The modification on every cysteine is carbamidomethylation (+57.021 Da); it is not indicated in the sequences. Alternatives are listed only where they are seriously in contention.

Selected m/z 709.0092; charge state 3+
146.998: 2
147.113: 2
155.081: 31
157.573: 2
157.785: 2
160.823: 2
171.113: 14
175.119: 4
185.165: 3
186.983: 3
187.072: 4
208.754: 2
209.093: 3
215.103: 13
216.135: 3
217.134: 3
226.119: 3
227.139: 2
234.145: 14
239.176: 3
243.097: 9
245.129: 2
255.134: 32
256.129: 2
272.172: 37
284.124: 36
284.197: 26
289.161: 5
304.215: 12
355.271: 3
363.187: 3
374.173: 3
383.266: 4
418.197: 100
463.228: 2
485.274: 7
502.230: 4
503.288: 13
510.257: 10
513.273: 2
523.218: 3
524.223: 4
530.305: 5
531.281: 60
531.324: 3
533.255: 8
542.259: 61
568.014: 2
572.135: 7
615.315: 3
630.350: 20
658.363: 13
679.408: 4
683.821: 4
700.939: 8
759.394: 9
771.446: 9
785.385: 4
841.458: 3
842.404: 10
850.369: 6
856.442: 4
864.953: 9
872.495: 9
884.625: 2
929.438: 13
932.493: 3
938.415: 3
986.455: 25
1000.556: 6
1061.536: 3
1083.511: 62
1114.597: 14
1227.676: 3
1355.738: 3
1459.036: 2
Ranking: {"[Delta:H(2)C(2)]-IDYIVEPGEPGSGFQFESK": "90%"}
Modified residues: an acetaldehyde adduct on the N-terminus
Error: +0.3 ppm
Intensity explained: 64%
Bonds covered: 15 of 18
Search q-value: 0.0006
Protein: Elongation factor G 1 (fusA, P28371)
Position in protein: 507-525
Species: Synechocystis sp.
Precursor neutral mass: 2124.006 Da
Stretches of unproven order: I1-D2, G8-E9, F14-Q15
Ion assignments: 147.11 y1 | 155.08 internal PG | 187.07 internal GE | 216.14 y2-H2O | 227.14 a2 | 234.15 y2 | 255.13 b2 | 284.12 internal EPG | 363.19 y3 | 418.20 b3 | 503.29 a4 | 510.26 y4 | 513.27 b4-H2O | 531.28 b4 | 533.26 y10-H2O 2+ | 542.26 y10 2+ | 630.35 b5 | 683.82 y13 2+ | 759.39 b6 | 785.39 y6 | 842.40 y7 | 856.44 b7 | 929.44 y8 | 986.46 y9 | 1083.51 y10

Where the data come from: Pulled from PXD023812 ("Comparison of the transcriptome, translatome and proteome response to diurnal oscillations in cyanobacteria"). Organism(s): Synechocystis sp. PCC 6803 substr. GT-I. Sample details: strain: PCC 6803 substrain GT-I; material: cells; medium: BG-11; setting: turbidostat photobioreactor, artificial day-night light regime, 7% CO2. The enzyme used for digestion was trypsin. Spectra from Q Exactive HF, fragmentation method HCD.